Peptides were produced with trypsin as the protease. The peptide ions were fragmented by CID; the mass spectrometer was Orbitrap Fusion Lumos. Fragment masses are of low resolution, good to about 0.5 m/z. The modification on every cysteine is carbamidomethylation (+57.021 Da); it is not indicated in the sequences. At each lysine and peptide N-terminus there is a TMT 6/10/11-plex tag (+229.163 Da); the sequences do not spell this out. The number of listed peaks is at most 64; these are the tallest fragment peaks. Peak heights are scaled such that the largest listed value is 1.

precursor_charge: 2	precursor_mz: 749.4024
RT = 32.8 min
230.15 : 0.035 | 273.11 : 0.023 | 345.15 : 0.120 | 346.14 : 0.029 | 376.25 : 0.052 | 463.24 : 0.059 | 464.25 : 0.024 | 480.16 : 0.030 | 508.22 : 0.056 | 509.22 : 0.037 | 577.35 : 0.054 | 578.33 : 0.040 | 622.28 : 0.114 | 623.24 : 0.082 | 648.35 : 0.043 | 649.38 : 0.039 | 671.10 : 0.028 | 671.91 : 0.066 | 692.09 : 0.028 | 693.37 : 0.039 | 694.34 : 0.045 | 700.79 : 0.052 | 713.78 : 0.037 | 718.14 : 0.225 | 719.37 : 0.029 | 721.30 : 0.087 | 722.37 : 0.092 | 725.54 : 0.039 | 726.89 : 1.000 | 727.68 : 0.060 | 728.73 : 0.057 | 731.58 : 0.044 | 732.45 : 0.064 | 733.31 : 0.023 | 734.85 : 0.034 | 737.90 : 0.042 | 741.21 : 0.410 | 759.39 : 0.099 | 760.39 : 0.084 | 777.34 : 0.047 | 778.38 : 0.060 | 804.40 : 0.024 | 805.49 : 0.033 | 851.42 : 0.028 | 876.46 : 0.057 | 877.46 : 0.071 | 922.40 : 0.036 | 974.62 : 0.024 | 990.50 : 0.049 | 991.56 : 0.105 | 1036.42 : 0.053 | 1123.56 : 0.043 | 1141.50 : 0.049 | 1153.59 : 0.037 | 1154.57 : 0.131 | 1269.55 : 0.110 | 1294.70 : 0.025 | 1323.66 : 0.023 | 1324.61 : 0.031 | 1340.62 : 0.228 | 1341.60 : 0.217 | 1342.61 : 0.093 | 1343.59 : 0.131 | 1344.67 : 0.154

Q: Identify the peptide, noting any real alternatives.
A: DYNVT[Formyl]ANSK
Confidence: good, 85%
Other contenders: none close

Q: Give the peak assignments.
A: y1 = 376.25; y2 = 463.24; y3 = 577.35; y4 = 648.35; y5 = 777.34; y6 = 876.46; y7 = 990.50; y8 = 1153.59; b1 = 345.15; b2 = 508.22; b3 = 622.28; b4 = 721.30; y5-H2O = 759.39; a2 = 480.16; a4 = 693.37; parent-NH3++ = 741.21; y2 iso1 = 464.25

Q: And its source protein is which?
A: L-lactate dehydrogenase A chain (LDHA, P00338), residues 82 to 90.